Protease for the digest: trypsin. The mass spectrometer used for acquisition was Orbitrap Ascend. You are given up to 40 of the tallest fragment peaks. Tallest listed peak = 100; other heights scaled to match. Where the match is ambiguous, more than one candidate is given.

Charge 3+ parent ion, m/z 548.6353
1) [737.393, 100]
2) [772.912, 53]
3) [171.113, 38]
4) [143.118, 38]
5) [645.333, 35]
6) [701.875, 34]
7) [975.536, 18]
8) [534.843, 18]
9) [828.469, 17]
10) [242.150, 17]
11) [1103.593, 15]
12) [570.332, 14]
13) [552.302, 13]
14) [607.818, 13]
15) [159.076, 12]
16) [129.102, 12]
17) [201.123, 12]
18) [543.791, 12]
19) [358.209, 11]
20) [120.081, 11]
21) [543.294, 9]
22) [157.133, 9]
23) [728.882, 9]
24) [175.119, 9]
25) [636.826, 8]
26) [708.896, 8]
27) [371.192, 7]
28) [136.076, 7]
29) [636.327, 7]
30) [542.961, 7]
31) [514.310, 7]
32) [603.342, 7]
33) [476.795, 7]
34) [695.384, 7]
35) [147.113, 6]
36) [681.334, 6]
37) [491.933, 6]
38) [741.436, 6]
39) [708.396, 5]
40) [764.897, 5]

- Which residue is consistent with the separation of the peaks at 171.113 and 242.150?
  Taking the difference yields 71.037, in agreement with alanine (A), residue mass 71.037.

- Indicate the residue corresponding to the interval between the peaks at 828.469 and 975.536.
  Gap 147.067: phenylalanine (F), residue mass 147.068.

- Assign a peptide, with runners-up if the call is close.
  1) VAALE(cam)QFSNLRPNK, fairly confident

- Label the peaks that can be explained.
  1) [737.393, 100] y12++
2) [772.912, 53] y13++
3) [171.113, 38] b2
4) [143.118, 38] a2
5) [645.333, 35] y10++
6) [701.875, 34] y11++
7) [975.536, 18] y8
8) [534.843, 18] ?
9) [828.469, 17] y7
10) [242.150, 17] b3
11) [1103.593, 15] y9
12) [570.332, 14] ?
13) [552.302, 13] y9++
14) [607.818, 13] ?
15) [159.076, 12] ?
16) [129.102, 12] y1-H2O
17) [201.123, 12] ?
18) [543.791, 12] y9-NH3++
19) [358.209, 11] y3
20) [120.081, 11] imm. F
21) [543.294, 9] y9-H2O++
22) [157.133, 9] ?
23) [728.882, 9] y12-NH3++
24) [175.119, 9] ?
25) [636.826, 8] y10-NH3++
26) [708.896, 8] ?
27) [371.192, 7] ALE(cam) internal
28) [136.076, 7] ?
29) [636.327, 7] y10-H2O++
30) [542.961, 7] p-NH3+++
31) [514.310, 7] y4
32) [603.342, 7] ?
33) [476.795, 7] ?
34) [695.384, 7] ?
35) [147.113, 6] y1
36) [681.334, 6] ?
37) [491.933, 6] y12+++
38) [741.436, 6] y6
39) [708.396, 5] ?
40) [764.897, 5] ?